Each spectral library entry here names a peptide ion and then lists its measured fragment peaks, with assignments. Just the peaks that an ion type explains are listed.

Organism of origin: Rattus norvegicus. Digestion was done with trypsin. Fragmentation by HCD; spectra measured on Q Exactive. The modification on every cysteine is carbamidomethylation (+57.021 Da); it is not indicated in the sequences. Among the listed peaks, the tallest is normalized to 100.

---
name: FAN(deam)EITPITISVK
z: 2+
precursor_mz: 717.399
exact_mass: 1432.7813
peaks:
  147.112: 23  # y1
  173.128: 7  # internal IS-CO
  183.114: 4  # internal IS-H2O
  183.150: 9  # internal PI-CO
  187.145: 5  # internal IT-CO
  191.118: 77  # a2
  197.128: 7  # internal IT-H2O
  201.123: 7  # internal IS
  211.144: 7  # internal PI
  215.140: 18  # internal IT
  217.082: 38  # internal N(deam)E-CO
  219.113: 40  # b2
  243.133: 5  # internal EI
  245.076: 35  # internal N(deam)E
  294.180: 10  # internal ITP-H2O
  312.192: 10  # internal ITP
  316.114: 13  # internal AN(deam)E
  333.211: 20  # y3
  334.141: 5  # b3
  358.161: 13  # internal N(deam)EI
  425.278: 6  # internal ITPI
  435.188: 9  # a4
  446.296: 13  # y4
  459.208: 10  # internal N(deam)EIT
  463.182: 10  # b4
  547.344: 16  # y5
  757.481: 100  # y7
  858.527: 74  # y8
  971.616: 53  # y9
  1215.679: 50  # y11
  1286.717: 6  # y12
Chance of being right: 99%